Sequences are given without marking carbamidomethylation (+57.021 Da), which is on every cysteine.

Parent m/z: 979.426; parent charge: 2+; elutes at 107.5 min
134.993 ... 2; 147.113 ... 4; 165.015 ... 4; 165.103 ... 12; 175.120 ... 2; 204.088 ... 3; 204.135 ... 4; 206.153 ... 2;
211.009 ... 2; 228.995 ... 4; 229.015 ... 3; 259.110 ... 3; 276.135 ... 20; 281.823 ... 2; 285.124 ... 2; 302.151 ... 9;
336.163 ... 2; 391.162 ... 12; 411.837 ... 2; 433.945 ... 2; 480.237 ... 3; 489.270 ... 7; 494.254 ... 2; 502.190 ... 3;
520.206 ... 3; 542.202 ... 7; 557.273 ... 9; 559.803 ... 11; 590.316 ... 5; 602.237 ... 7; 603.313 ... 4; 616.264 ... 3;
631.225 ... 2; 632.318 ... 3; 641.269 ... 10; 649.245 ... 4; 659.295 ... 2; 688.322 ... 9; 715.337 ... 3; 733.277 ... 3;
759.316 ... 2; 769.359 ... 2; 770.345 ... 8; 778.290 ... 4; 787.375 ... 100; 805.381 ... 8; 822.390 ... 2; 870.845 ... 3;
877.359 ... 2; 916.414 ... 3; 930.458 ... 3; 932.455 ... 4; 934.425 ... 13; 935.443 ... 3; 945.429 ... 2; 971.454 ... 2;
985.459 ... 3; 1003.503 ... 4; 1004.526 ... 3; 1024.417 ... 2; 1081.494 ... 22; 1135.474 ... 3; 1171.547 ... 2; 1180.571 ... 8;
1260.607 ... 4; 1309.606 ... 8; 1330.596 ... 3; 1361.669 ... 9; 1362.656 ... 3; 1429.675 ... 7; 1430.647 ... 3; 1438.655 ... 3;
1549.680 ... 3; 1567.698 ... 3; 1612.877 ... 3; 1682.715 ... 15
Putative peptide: FQDEEEVFEW[Oxidation]NNEVK, highly likely, 90%
Monoisotopic mass: 1956.8378 Da | Share of listed intensity explained: 55% | Source protein: Alpha-aminoadipic semialdehyde dehydrogenase (Aldh7a1, Q9DBF1) | Location: 438-452 | Precursor neutral mass: 1956.837 Da | Residues whose order the peaks leave open: F1-Q2, N12-V14
Ions assigned: 787.375 -> y(6)-H2O, 1081.494 -> y(8), 276.135 -> b(2), 1682.715 -> y(13), 934.425 -> y(7), 391.162 -> b(3), 805.381 -> y(6), 1180.571 -> y(9), 1309.606 -> y(10), 489.270 -> y(4), 778.290 -> b(6), 649.245 -> b(5), 147.113 -> y(1), 603.313 -> y(5), 1438.655 -> y(11), 1567.698 -> y(12), 1135.474 -> b(9)-H2O, 520.206 -> b(4), 916.414 -> y(7)-H2O, 502.190 -> b(4)-H2O, 1549.680 -> y(12)-H2O, 259.110 -> b(2)-NH3, 1024.417 -> b(8), 877.359 -> b(7)

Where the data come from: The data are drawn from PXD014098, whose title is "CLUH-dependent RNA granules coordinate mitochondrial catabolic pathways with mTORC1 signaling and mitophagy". The origin of the sample is Mus musculus. Sample conditions: material: primary hepatocytes; genotype: liver-specific Cluh knockout. Protein cleavage by trypsin. Instrument: Q Exactive; fragmentation: HCD.